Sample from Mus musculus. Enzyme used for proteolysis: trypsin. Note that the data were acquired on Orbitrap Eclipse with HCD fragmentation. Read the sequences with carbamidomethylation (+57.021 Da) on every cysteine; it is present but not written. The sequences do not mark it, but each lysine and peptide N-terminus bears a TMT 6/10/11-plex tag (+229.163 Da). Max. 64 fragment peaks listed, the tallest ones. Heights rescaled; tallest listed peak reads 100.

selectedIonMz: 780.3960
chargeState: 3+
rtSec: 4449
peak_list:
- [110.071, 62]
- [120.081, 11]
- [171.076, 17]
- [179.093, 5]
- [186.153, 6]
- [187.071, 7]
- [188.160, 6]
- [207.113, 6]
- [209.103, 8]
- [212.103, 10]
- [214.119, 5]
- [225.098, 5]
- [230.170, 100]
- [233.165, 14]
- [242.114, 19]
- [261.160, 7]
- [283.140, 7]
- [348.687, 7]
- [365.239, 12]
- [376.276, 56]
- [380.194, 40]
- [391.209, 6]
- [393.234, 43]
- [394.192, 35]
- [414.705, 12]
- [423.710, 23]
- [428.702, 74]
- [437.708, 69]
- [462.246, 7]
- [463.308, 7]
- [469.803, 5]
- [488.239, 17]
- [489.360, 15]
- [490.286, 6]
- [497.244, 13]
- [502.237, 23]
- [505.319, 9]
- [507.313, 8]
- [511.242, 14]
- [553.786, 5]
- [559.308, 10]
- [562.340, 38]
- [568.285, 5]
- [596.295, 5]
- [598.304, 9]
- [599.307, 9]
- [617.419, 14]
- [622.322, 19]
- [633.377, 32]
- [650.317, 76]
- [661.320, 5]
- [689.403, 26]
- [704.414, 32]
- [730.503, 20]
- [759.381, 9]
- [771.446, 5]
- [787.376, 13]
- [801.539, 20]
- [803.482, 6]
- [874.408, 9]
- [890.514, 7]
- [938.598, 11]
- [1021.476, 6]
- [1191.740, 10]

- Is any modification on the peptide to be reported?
  None.

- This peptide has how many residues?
  Number of residues: 17.

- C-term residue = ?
  Lysine, K.

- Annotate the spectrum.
  376.276 y1
505.319 y2
562.340 y3
633.377 y4
704.414 y5
803.482 y6
890.514 y7
393.234 b1
490.286 b2
650.317 b3
787.376 b4
394.192 b4++
874.408 b5
437.708 b5++
1021.476 b6
511.242 b6++
596.295 b8++
428.702 b5-H2O++
502.237 b6-H2O++
365.239 a1
622.322 a3
759.381 a4
187.071 GE internal
225.098 HS internal
233.165 FI-CO internal
261.160 FI internal
110.071 imm H
120.081 imm F
230.170 intact tag

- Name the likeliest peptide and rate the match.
  YPCHSFIGEESVAAGEK
Certainty: 99%
Other candidates: n/a